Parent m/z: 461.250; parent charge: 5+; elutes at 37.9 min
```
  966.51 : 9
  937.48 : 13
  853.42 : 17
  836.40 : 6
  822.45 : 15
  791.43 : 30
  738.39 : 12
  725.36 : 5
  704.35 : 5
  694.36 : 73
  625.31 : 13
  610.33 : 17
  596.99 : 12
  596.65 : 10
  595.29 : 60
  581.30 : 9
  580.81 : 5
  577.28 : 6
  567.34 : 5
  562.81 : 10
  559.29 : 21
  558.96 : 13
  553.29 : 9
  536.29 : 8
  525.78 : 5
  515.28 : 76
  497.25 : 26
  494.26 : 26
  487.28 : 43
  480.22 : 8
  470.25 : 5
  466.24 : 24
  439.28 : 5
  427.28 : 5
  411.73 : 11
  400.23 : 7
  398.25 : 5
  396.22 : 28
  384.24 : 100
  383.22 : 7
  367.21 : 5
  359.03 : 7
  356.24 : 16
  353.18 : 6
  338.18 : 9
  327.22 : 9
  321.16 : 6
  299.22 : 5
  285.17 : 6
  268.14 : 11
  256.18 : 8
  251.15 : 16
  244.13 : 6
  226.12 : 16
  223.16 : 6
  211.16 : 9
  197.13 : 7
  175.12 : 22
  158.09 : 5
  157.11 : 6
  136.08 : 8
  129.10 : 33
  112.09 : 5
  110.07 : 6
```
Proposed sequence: RVAGMLQRPDQLDKVEQYR (0.99)
Mods: none; Molecular formula: C98H164N32O30S; Calculated monoisotopic mass: 2301.2012 Da; Cleavages seen: 14 of 18; Species: Homo sapiens; Measured neutral mass: 2301.214 Da; Residues whose order the peaks leave open: R1-V2, Q7-D10
Fragment matches: 112.09: imm(R-NH3), 136.08: imm(Y), 157.11: y1-H2O, 158.09: y1-NH3, 175.12: y1, 244.13: int DK, 256.18: b2, 285.17: int QR, 299.22: a3, 321.16: y2-NH3, 327.22: b3, 338.18: y2, 356.24: a4, 367.21: b4-NH3, 384.24: b4, 398.25: int LQR, 411.73: y6++, 466.24: y3, 487.28: a5, 494.26: b13+++, 497.25: int QRPD, 515.28: b5, 525.78: y8++, 558.96: y13+++, 559.29: y13+++ iso1, 562.81: b10++, 577.28: y4-H2O, 580.81: y9-H2O++, 581.30: y9-NH3++, 595.29: y4, 596.65: y14+++, 596.99: y14+++ iso1, 694.36: y5, 822.45: y6, 937.48: y7

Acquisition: Taxon: Homo sapiens. Acquired with HCD fragmentation.